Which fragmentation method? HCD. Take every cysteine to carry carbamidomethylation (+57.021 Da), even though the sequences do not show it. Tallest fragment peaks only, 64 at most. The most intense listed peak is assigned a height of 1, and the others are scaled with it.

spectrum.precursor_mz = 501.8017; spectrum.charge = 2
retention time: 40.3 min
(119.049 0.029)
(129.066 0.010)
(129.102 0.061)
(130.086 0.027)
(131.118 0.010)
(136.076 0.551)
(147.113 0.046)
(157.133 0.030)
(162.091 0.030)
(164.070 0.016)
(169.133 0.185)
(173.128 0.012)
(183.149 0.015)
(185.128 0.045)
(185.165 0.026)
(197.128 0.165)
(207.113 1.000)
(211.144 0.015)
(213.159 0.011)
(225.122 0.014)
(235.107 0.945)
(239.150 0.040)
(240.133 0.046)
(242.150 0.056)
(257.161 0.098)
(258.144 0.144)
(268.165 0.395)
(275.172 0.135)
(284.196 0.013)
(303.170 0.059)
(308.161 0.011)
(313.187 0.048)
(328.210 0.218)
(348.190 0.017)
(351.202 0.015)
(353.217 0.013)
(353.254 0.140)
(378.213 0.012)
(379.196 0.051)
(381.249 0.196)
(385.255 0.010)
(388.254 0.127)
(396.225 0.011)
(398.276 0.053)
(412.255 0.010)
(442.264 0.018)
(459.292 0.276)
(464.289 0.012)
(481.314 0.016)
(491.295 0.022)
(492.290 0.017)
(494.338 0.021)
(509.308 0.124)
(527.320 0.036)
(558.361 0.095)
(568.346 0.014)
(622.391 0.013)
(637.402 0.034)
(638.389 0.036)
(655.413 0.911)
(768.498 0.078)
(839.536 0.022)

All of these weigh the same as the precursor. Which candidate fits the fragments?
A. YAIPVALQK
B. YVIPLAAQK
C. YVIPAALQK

A
Matches (b and y ions) = 11 for A, 3 for B and 5 for C.

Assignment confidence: near certain
Fragment annotation:
mz,ion
129.102,y1-H2O
130.086,y1-NH3
136.076,Y immonium
147.113,y1
157.133,int AI-CO
169.133,int PV-CO
183.149,int IP-CO
185.128,int AI
197.128,int PV
207.113,a2
211.144,int IP
235.107,b2
242.150,int LQ
257.161,y2-H2O
258.144,y2-NH3
268.165,int PVA
275.172,y2
284.196,int VAL
313.187,int ALQ
328.210,y6++
348.190,b3
381.249,int AIPV
388.254,y3
412.255,int VALQ
442.264,y4-NH3
459.292,y4
509.308,int PVALQ
558.361,y5
638.389,y6-NH3
655.413,y6
768.498,y7
839.536,y8